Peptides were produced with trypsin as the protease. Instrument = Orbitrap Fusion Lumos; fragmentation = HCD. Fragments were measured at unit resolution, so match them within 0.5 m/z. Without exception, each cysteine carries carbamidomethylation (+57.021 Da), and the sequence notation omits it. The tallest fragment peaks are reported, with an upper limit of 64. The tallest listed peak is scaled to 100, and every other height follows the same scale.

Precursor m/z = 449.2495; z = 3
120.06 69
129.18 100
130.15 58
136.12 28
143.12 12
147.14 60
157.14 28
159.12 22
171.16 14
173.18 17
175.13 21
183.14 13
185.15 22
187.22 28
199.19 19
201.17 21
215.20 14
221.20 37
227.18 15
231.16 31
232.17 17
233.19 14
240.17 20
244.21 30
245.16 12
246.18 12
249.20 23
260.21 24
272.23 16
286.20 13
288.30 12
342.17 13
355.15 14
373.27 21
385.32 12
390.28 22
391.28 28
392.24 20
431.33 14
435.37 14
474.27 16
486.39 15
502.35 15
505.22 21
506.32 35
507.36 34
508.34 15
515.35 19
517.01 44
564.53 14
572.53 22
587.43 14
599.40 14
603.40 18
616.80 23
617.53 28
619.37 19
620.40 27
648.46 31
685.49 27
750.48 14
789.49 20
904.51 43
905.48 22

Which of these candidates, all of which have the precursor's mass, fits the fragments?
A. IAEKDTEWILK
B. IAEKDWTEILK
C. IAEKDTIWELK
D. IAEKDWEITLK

Option: B; peptide: IAEKDWTEILK. Compare the matched b and y ions: 11 for A, 13 for B, 10 for C and 11 for D.

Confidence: 99%
Marked peaks: {"129.18": "y1-H2O", "147.14": "y1", "157.14": "a2", "159.12": "W immonium", "185.15": "b2", "260.21": "y2", "286.20": "a3", "373.27": "y3", "502.35": "y4", "517.01": "y8++", "603.40": "y5", "616.80": "y10++", "789.49": "y6", "904.51": "y7", "905.48": "y7 13C"}